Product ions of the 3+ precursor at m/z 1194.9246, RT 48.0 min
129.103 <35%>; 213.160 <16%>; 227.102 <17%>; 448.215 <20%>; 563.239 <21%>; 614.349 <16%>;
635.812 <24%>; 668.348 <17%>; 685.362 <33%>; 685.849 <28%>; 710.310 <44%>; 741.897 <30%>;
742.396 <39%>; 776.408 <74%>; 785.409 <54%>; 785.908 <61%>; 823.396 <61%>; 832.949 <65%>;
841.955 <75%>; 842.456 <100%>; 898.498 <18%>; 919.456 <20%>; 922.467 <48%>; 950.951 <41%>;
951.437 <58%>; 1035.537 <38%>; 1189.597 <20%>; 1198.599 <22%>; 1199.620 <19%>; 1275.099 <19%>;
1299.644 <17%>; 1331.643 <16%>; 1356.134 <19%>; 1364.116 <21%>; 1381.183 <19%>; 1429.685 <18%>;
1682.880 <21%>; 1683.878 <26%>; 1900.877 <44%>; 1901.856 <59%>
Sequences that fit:
1. KEYKHPAGLMDVLSIPEMDETYLVLFDESGR: highly likely, 90%
Modifications: none
Formula: C160H248N38O51S2
Precursor mass error: +2.7 ppm
Bonds covered: 13 of 30
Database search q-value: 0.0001
From protein: Small ribosomal subunit protein eS4 (rps4e, P62428)
Location: 79-109
Observed mass: 3581.752 Da
Fragment assignments: 213.16 int(VL), 227.10 int(PE), 448.22 y4, 563.24 y5, 635.81 b11^2, 668.35 b5-18, 685.36 b12^2, 710.31 y6, 741.90 b13^2, 742.40 b13^2 13C, 776.41 b14-18^2, 785.41 b14^2, 785.91 b14^2 13C, 823.40 y7, 832.95 b15-18^2, 841.96 b15^2, 842.46 b15^2 13C, 922.47 y8, 950.95 y16^2, 1035.54 y9, 1198.60 y10, 1299.64 y11, 1356.13 y24-18^2, 1682.88 b15, 1683.88 b15 13C, 1900.88 y16

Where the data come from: The study covers Nitratidesulfovibrio vulgaris str. Hildenborough and Methanococcus maripaludis S2. Digestion: trypsin. The instrument was Orbitrap Exploris 480, and the fragmentation method was HCD.